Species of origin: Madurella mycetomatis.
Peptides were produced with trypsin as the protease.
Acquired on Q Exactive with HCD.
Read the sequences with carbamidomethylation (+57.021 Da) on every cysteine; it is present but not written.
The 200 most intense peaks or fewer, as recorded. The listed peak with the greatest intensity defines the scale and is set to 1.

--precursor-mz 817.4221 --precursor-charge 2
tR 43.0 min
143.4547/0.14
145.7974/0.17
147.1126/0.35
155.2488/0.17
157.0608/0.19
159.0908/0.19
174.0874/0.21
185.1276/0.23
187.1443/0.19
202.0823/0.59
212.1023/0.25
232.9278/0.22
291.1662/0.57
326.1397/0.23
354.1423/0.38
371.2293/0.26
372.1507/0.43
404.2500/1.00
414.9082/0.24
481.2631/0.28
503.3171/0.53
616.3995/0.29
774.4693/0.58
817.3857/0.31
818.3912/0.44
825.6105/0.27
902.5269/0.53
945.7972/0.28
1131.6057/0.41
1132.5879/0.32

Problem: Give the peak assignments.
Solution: 147.1126 (y1 +K), 291.1662 (y3 +GS), 404.2500 (y4 +L), 503.3171 (y5 +V), 616.3995 (y6 +L), 774.4693 (y8 +SA), 902.5269 (y10 +GA), 1131.6057 (y12 +ND), 202.0823 (b2 +NS), 372.1507 (b4-18), 174.0874 (a2), 185.1276 (internal-AL), 371.2293 (internal-SALV)

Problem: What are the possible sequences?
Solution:
  NSSTLNDGASALVLGSK (firm)

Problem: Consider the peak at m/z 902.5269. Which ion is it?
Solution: The peak at m/z 902.5269 is y10: the last 10 residues (GASALVLGSK), charge 1+.

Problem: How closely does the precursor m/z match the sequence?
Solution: A theoretical m/z of 817.4232 puts the error at -1.4 ppm.

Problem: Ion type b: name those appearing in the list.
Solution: b2.

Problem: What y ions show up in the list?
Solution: y1, y3, y4, y5, y6, y8, y10 and y12.